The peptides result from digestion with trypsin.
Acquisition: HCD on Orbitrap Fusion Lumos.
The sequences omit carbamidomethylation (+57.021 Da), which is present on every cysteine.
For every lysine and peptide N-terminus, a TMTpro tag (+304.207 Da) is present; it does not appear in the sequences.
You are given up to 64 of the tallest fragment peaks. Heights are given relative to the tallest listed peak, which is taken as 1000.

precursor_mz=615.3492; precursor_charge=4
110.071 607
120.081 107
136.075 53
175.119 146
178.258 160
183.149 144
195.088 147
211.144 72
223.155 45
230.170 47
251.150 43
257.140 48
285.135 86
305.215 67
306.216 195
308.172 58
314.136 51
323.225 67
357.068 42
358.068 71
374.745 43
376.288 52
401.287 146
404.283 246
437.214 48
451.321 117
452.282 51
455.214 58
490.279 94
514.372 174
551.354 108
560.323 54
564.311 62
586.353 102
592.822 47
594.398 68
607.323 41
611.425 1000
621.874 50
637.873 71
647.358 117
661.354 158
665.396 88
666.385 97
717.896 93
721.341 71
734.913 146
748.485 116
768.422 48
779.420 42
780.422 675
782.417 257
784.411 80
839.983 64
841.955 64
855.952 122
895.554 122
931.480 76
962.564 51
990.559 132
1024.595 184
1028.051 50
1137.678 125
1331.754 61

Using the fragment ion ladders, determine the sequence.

The precursor at m/z 615.3492, charge 4+, has a neutral mass of 2457.368 Da.

y series | from C-terminus | start H2O + H+ (19.018):
y1 175.119: +156.101 = R
y3 401.287: +226.168 = tentatively L/I + L/I
y4 514.372: +113.085 = L/I
y5 611.425: +97.053 = P
y6 748.485: +137.060 = H
y7 895.554: +147.069 = F
y8 1024.595: +129.041 = E
y9 1137.678: +113.083 = L/I
y11 1331.754: +194.076 = maybe G + H; order not shown
Whole peptide (MH+) minus the last y ion: 1126.62 = a gap, left open

The b series is read from the N-terminus and starts from a proton (1.007):
b1 404.283: +403.276 = V with the terminal +304.21
b2 551.354: +147.071 = F
b3 665.396: +114.042 = N
b4 780.422: +115.026 = D
b6 990.559: +210.137 = maybe L/I + P; order not shown

Across the two ladders, b 990.559 to the complement of y 1331.754: 137.07 = H

Putting the steps together: VFND<gap 210.137>H<gap 194.076>LEFHPL<gap 226.168>R. This is not a full sequence. Mass does not tell L from I, so L stands for either.

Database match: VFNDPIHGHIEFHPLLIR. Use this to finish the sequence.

210.137 Da is PI, whose residues add up to 210.137.
194.076 Da is GH, whose residues add up to 194.080.
226.168 Da is LI, whose residues add up to 226.168.
The whole peptide comes to 2457.361 Da, against 2457.368 measured.

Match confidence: 0.99
Ions assigned: 110.071 = immonium H, 120.081 = immonium F, 175.119 = y1+, 183.149 = internal PI-CO, 195.088 = internal HG, 211.144 = internal PI, 223.155 = internal IH-CO, 251.150 = internal IH, 257.140 = internal FH-CO, 285.135 = internal FH, 305.215 = tag ion, 306.216 = y5++, 308.172 = internal IHG, 374.745 = y6++, 376.288 = a1+, 401.287 = y3+, 404.283 = b1+, 437.214 = internal GHIE, 490.279 = y12+++, 514.372 = y4+, 551.354 = b2+, 560.323 = y14+++, 564.311 = b7++, 592.822 = b8++, 594.398 = y5-NH3+, 611.425 = y5+, 637.873 = y10++, 661.354 = b9++, 665.396 = b3+, 666.385 = y11++, 717.896 = b10++, 734.913 = y12++, 748.485 = y6+, 780.422 = b4+, 782.417 = b11++, 839.983 = y14++, 855.952 = b12++, 895.554 = y7+, 962.564 = a6+, 990.559 = b6+, 1024.595 = y8+, 1028.051 = y17++, 1137.678 = y9+, 1331.754 = y11+